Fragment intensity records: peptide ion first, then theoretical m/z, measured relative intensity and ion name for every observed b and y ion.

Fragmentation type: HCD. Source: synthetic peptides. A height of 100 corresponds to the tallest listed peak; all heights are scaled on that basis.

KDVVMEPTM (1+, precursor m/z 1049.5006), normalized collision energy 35
702.349|100 b6
244.129|93 b2
348.159|89 y3
343.198|81 b3
442.266|58 b4
573.307|47 b5
251.106|40 y2
799.402|8 b7
477.201|6 y4

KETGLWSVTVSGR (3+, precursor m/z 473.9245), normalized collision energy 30
519.289|100 y5
418.241|37 y4
319.172|36 y3
529.298|21 b5
802.409|19 b7
618.357|17 y6
705.389|16 y7
715.377|11 b6
175.119|6 y1
901.478|6 b8
232.140|5 y2
260.148|5 y5 2+
358.192|3 b6 2+
416.214|3 b4
209.624|2 y4 2+
258.145|2 b2
359.193|2 b3
501.766|2 b9 2+
309.682|1 y6 2+
401.708|1 b7 2+
1002.525|1 b9

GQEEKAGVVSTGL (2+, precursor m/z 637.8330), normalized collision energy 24
898.463|100 b9
377.203|82 y4
290.171|75 y3
189.123|69 y2
186.087|64 b2
799.394|57 b8
985.495|42 b10
1089.579|39 y11
476.271|36 y5
315.130|19 b3
449.735|19 b9 2+
572.286|19 b12 2+
1086.543|17 b11
960.536|16 y10
444.173|14 b4
132.102|13 y1
493.251|12 b10 2+
643.305|12 b6
831.493|12 y9
1143.564|10 b12
700.326|8 b7
703.398|7 y8
543.775|6 b11 2+
545.293|6 y11 2+
632.361|6 y7
400.201|4 b8 2+
575.340|4 y6
609.322|2 y12 2+

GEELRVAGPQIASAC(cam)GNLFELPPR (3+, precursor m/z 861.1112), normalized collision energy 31
369.224|100 y3
1037.537|39 b10
1202.599|30 y10
1042.568|27 y9
758.420|26 y6
1360.668|25 y12
482.309|23 y4
755.405|21 b7
611.351|19 y5
812.426|19 b8
175.119|18 y1
519.272|18 b10 2+
1221.659|12 b12
1273.636|12 y11
1150.621|11 b11
575.814|10 b11 2+
1431.705|10 y13
585.299|8 b5
871.504|8 y7
985.547|8 y8
187.071|7 b2
684.367|7 b6
272.172|6 y2
1379.728|6 b14
1308.691|5 b13
316.114|3 b3
455.243|3 b9 2+
912.457|3 b18 2+
429.198|2 b4
1544.789|2 y14
654.849|1 b13 2+
855.915|1 b17 2+
949.483|1 y18 2+
1077.068|1 y20 2+